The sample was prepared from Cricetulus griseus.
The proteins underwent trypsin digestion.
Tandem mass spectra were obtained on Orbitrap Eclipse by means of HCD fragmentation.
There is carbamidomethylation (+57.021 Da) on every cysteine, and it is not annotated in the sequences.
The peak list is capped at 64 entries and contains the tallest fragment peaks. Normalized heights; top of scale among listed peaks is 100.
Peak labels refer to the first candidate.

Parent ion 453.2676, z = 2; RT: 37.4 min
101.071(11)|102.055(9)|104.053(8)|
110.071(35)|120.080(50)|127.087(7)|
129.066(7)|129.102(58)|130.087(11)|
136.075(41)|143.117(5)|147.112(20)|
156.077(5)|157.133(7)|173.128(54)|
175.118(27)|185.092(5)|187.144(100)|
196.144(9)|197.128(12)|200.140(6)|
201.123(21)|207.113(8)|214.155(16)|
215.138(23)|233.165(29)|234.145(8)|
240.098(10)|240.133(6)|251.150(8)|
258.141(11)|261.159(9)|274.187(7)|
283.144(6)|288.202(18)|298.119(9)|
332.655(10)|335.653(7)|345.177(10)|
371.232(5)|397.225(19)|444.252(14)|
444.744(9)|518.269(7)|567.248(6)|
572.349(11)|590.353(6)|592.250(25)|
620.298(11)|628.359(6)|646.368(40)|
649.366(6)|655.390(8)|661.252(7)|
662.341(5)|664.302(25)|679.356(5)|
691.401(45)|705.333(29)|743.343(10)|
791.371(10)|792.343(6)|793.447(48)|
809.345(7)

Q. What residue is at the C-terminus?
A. K = lysine.

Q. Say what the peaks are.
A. 147.112 (y1 +K), 234.145 (y2 +S), 590.353 (y6), 691.401 (y7 +T), 215.138 (b2 +TI), 129.102 (y1-H2O), 130.087 (y1-NH3), 201.123 (y4-NH3²⁺), 572.349 (y6-H2O), 197.128 (b2-H2O), 187.144 (a2), 345.177 (internal-TTAA)

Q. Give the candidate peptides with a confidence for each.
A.
1. TITTAAISK (0.98)

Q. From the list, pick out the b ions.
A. b2.

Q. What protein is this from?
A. Diphosphomevalonate decarboxylase (Mvd, G3GRT8), residues 51 to 59.

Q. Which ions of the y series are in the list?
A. y1, y2, y6 and y7.

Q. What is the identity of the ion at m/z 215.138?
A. m/z 215.138 is b2: the first 2 residues (TI), charge 1+.